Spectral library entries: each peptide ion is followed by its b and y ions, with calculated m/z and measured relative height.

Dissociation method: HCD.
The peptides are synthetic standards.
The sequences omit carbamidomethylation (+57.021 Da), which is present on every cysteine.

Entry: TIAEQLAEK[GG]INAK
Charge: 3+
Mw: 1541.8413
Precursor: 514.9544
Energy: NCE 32
mass: [887.495, 816.457, 215.139, 1000.579, 332.193, 687.415, 147.113, 445.277, 218.150, 664.862, 564.822, 1128.637, 444.251, 656.361, 606.335]
rel: [999, 679, 619, 490, 460, 420, 350, 300, 200, 200, 140, 130, 110, 110, 100]
ion: ["y7", "y6", "b2", "y8", "y3", "y5", "y1", "y4", "y2", "y11^2", "y9^2", "y9", "y7^2", "b6", "b10^2"]

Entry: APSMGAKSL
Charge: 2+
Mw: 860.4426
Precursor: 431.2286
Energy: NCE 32
mass: [693.360, 395.710, 169.097, 606.328, 475.287, 347.229, 219.134, 132.102, 256.129, 444.191, 790.413, 418.266]
rel: [999, 719, 400, 400, 390, 350, 260, 210, 210, 110, 90, 60]
ion: ["y7", "y8^2", "b2", "y6", "y5", "y3", "y2", "y1", "b3", "b5", "y8", "y4"]

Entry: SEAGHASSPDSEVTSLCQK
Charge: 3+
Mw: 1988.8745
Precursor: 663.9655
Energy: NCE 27
mass: [736.366, 578.231, 1155.455, 635.318, 835.434, 939.380, 727.301, 217.082, 435.202, 548.286, 513.710, 1026.412, 627.765, 470.194, 418.221, 640.269, 368.687, 678.289, 964.477]
rel: [999, 430, 380, 370, 330, 230, 220, 190, 170, 170, 150, 140, 100, 90, 80, 80, 70, 70, 60]
ion: ["y6", "b12^2", "b12", "y5", "y7", "b10", "b8", "b2", "y3", "y4", "b11^2", "b11", "b13^2", "b10^2", "y7^2", "b7", "y6^2", "b14^2", "y8"]

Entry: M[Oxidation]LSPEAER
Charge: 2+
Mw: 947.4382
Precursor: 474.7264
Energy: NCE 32
mass: [601.294, 688.326, 261.127, 375.199, 348.159, 175.119, 301.151, 801.410, 504.241, 304.162, 344.667]
rel: [999, 879, 559, 190, 170, 150, 150, 100, 80, 40, 30]
ion: ["y5", "y6", "b2", "y3", "b3", "y1", "y5^2", "y7", "y4", "y2", "y6^2"]

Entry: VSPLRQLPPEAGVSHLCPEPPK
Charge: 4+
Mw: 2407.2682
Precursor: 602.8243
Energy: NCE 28
mass: [741.397, 759.375, 538.936, 807.901, 341.218, 794.488, 187.108, 770.407, 646.327, 397.748, 446.274, 610.808, 710.848, 681.404, 727.344, 567.314, 840.428, 244.166, 506.585, 1064.519, 532.763, 709.046, 147.113, 671.351, 977.487, 397.245, 489.247, 559.322, 623.351, 171.113, 553.346, 582.298, 1245.695]
rel: [999, 799, 759, 609, 380, 380, 260, 230, 190, 130, 110, 90, 90, 80, 70, 60, 60, 50, 50, 50, 40, 40, 30, 30, 30, 20, 20, 20, 20, 10, 10, 10, 10]
ion: ["y20^3", "y14^2", "y15^3", "y15^2", "y3", "b7", "b2", "y21^3", "y12^2", "b7^2", "b8^2", "y11^2", "y13^2", "b6", "y6", "y5", "y7", "y2", "y14^3", "y9", "y9^2", "y19^3", "y1", "y18^3", "y8", "b4", "y8^2", "b10^2", "b12^2", "y3^2", "b5", "y10^2", "b12"]

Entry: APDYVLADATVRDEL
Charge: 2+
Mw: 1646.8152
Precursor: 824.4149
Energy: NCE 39
mass: [284.124, 803.426, 1102.574, 989.490, 918.453, 1201.642, 169.097, 447.187, 532.273, 631.341, 1364.706, 1479.733, 546.256, 732.389, 659.340, 132.102]
rel: [999, 819, 679, 619, 250, 240, 210, 200, 110, 110, 100, 100, 90, 80, 20, 10]
ion: ["b3", "y7", "y10", "y9", "y8", "y11", "b2", "b4", "y4", "y5", "y12", "y13", "b5", "y6", "b6", "y1"]

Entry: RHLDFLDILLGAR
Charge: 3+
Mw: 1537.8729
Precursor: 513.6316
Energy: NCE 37
mass: [897.458, 416.262, 522.278, 529.346, 303.178, 669.347, 757.457, 449.233, 175.119, 261.643, 642.430, 1010.542, 335.177, 407.251, 294.167, 782.431, 391.719, 870.541, 1123.626, 246.156, 208.634, 265.176, 505.775, 1017.609, 1132.636]
rel: [999, 809, 689, 649, 460, 440, 360, 320, 260, 230, 230, 130, 100, 80, 70, 50, 30, 30, 30, 20, 10, 10, 10, 10, 10]
ion: ["b7", "y4", "b4", "y5", "y3", "b5", "y7", "b7^2", "y1", "b4^2", "y6", "b8", "b5^2", "b3", "b2", "b6", "b6^2", "y8", "b9", "y2", "y4^2", "y5^2", "b8^2", "y9", "y10"]

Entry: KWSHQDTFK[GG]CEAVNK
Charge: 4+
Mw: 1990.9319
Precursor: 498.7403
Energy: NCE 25
mass: [431.261, 720.334, 560.304, 261.156, 621.953, 360.224, 424.876, 515.741, 539.273, 478.219, 147.113, 485.230, 521.233, 544.912, 442.206, 334.169, 481.740, 636.810, 391.683, 270.140, 559.927, 615.949, 727.341, 360.671, 663.311, 816.865, 555.274, 782.358, 866.399, 577.935, 605.798, 1030.474]
rel: [999, 869, 819, 619, 619, 519, 440, 440, 440, 430, 390, 350, 310, 310, 280, 240, 240, 240, 230, 190, 180, 160, 160, 150, 150, 150, 140, 130, 130, 120, 110, 110]
ion: ["y4", "y6", "y5", "y2", "y14^3", "y3", "b9^3", "b8^2", "b4", "b10^3", "y1", "y11^3", "b11^3", "b12^3", "b7^2", "b5^2", "y7^2", "b9^2", "b6^2", "b4^2", "y13^3", "b14^3", "y11^2", "y6^2", "y10^2", "b12^2", "y8^2", "b6", "b13^2", "b13^3", "y9^2", "b8"]